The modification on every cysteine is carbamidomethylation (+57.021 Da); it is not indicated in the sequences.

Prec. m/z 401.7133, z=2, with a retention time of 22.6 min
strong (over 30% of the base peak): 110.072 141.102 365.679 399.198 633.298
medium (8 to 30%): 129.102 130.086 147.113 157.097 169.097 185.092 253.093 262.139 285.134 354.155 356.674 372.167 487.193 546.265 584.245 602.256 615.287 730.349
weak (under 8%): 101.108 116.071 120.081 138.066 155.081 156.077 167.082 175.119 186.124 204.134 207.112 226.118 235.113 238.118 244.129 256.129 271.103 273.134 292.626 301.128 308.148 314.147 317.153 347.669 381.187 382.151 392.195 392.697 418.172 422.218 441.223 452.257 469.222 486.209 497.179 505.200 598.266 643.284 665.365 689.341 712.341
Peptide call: HYANIGK
Confidence: secure
Runners-up: none in contention
Calculated mass: 801.4133 Da
Error: -1.6 ppm
Bonds covered: 6 of 6
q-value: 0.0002
Protein's organism: Mus musculus
Measured neutral mass: 801.412 Da
Explained peaks: {"y_1 +K": 147.113, "y_2 +G": 204.134, "y_6": 665.365, "b_2 +HY": 301.128, "b_3 +A": 372.167, "b_4 +N": 486.209, "y_1-H2O": 129.102, "y_1-NH3": 130.086, "y_2-H2O": 186.124, "b_3-H2O": 354.155, "a_2": 273.134, "imm K": 101.108, "imm H": 110.072}

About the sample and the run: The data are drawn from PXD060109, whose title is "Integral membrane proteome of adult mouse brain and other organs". Source species: Mus musculus. Sample conditions: genotype: wild type; material: kidney; extract: integral membrane fraction (carbonate-extracted); time: adult. Proteins were subjected to digestion with trypsin.